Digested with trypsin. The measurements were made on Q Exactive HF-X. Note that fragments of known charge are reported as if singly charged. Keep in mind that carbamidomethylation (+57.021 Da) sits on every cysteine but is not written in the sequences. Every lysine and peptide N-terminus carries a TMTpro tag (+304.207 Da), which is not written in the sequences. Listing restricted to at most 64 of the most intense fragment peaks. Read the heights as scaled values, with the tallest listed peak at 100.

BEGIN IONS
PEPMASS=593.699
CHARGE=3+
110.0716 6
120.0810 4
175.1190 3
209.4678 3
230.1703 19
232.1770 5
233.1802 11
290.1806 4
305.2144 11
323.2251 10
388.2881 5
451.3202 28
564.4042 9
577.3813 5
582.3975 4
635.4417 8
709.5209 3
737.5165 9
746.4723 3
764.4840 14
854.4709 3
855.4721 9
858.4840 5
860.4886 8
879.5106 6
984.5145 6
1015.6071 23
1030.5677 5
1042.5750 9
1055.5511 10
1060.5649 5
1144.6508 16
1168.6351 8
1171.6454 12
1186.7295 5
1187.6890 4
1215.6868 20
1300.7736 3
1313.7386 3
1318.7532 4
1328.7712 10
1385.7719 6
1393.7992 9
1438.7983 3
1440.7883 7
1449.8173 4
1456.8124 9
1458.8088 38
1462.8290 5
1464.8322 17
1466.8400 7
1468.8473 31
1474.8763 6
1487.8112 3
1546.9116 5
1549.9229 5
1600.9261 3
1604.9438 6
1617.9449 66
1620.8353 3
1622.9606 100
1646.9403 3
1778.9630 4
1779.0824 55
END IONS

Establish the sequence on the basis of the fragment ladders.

Taking the precursor at m/z 593.699 with its charge of 3+, we get a neutral mass of 1778.075 Da.

y ions: C-terminus first, starting mass water plus a proton (19.018):
y1 451.3202: +432.3024 = K(+304.21)
y2 564.4042: +113.0840 = L/I
y3 635.4417: +71.0375 = A
y4 764.4840: +129.0423 = E
y5 879.5106: +115.0266 = D
y6 1042.5750: +163.0644 = Y
Whole peptide (MH+) minus the last y ion: 736.51 = K(+304.21) with the terminal +304.21

b series, read from the N-terminus, beginning at a proton (1.007):
b1 737.5165: +736.5092 = K(+304.21) with the terminal +304.21
b3 1015.6071: +278.0906 = a gap (could be D + Y, or F + M, or M + M(+15.99), in either order)
b4 1144.6508: +129.0437 = E
b5 1215.6868: +71.0360 = A
b6 1328.7712: +113.0844 = L/I
Subtracting water and the last b ion from MH+: 432.30 = K(+304.21)

The peptide in the match is KYDEAIK, at 1778.076 Da by calculation. The ladders do not distinguish L from I.

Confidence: 99%
Fragment matches:
mz,ion
451.3202,y1
564.4042,y2
635.4417,y3
764.4840,y4
879.5106,y5
1042.5750,y6
737.5165,b1
1015.6071,b3
1144.6508,b4
1215.6868,b5
1328.7712,b6
746.4723,y4-H2O
709.5209,a1
1187.6890,a5
1300.7736,a6
1779.0824,precursor
305.2144,cleaved tag